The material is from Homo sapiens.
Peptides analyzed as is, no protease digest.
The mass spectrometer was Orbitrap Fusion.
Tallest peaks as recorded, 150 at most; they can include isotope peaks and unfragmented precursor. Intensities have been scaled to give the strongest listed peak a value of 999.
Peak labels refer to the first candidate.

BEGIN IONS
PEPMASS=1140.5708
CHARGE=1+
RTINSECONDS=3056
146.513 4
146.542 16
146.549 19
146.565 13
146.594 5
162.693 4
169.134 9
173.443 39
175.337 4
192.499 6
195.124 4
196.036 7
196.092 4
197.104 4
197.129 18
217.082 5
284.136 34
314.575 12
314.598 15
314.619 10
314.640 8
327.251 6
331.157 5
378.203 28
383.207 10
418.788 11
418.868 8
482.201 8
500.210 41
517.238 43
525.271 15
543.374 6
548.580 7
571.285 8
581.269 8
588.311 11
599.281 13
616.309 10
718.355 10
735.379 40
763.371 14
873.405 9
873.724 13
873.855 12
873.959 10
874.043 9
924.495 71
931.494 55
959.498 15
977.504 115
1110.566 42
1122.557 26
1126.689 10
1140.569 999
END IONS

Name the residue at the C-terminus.
The residue is tyrosine (Y).

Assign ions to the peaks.
prec at 1140.569, y8 at 924.495, b5 at 517.238, b5-NH3 at 500.210, a7 at 735.379, y3 at 378.203, prec-H2O at 1122.557, y4 at 525.271, b9 at 959.498, b7 at 763.371, b6-NH3 at 599.281, a6 at 588.311, b6 at 616.309, b2 at 217.082

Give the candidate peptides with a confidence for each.
SESGRVFPVY (near certain, 99%)

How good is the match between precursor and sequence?
Theoretical m/z 1140.5684; mass error +2.1 ppm.

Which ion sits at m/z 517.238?
What appears at m/z 517.238 is b5, namely the first 5 residues (SESGR), charge 1+.

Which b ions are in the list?
b2, b5, b6, b7 and b9.

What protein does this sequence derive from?
Retinal dehydrogenase 2 (ALDH1A2, O94788), residues 49 to 58.